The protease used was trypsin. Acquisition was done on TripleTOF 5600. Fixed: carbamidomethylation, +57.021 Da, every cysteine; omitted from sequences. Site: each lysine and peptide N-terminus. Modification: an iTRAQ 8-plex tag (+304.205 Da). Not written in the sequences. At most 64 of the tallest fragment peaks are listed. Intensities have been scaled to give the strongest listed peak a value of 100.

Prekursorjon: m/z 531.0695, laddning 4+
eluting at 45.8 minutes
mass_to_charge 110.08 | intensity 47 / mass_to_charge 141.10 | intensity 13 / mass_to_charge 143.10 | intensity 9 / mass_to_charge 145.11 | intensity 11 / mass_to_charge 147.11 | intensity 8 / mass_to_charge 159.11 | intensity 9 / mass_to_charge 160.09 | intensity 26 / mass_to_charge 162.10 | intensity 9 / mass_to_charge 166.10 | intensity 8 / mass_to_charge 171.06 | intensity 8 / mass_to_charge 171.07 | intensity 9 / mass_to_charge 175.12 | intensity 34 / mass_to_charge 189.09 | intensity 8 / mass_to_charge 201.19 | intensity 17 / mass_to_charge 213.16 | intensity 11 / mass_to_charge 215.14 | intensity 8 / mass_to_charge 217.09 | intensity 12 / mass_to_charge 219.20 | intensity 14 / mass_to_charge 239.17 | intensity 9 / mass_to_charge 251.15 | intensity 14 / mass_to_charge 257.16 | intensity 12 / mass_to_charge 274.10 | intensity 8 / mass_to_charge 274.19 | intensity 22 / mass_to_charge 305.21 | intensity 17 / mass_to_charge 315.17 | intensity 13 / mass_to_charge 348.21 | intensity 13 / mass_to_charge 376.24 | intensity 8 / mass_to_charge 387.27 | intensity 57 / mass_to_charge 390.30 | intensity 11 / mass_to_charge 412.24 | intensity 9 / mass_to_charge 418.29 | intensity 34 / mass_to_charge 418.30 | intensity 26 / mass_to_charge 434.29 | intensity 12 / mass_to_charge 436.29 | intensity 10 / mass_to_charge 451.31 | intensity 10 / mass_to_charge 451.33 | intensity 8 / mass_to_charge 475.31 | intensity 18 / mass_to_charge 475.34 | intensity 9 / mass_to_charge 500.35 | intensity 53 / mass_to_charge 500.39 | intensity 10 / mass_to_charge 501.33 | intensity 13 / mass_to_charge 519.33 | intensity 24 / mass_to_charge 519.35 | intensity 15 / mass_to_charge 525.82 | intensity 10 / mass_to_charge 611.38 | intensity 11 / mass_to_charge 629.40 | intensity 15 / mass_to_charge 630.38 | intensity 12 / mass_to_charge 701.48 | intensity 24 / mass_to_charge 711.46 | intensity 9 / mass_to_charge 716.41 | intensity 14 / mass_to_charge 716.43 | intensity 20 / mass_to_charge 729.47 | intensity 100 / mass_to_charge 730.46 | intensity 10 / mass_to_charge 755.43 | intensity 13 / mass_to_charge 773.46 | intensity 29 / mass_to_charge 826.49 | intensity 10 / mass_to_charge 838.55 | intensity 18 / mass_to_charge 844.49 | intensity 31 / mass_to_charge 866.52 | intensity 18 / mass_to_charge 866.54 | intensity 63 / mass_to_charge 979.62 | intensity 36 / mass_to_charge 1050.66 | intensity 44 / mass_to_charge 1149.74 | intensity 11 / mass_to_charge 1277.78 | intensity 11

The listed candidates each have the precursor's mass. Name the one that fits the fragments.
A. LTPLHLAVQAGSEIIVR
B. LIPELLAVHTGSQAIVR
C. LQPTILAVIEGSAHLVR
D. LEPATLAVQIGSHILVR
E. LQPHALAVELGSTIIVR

A, which is LTPLHLAVQAGSEIIVR. Per candidate, the matched b and y ions number 16 for A, 4 for B, 4 for C, 5 for D and 5 for E.

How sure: almost certain
Annotation: 175.12: y(1), 251.15: internal LH, 257.16: y(2)-NH3, 274.10: internal GSE, 274.19: y(2), 305.21: tag ion, 348.21: internal PLH, 387.27: y(3), 390.30: a(1), 418.30: b(1), 500.35: y(4), 501.33: b(2)-H2O, 519.35: b(2), 611.38: y(5)-H2O, 629.40: y(5), 630.38: b(9)-H2O²⁺, 701.48: a(4), 711.46: b(4)-H2O, 716.43: y(6), 729.47: b(4), 755.43: y(7)-H2O, 773.46: y(7), 826.49: y(8)-H2O, 838.55: a(5), 844.49: y(8), 866.54: b(5), 979.62: b(6), 1050.66: b(7), 1149.74: b(8), 1277.78: b(9)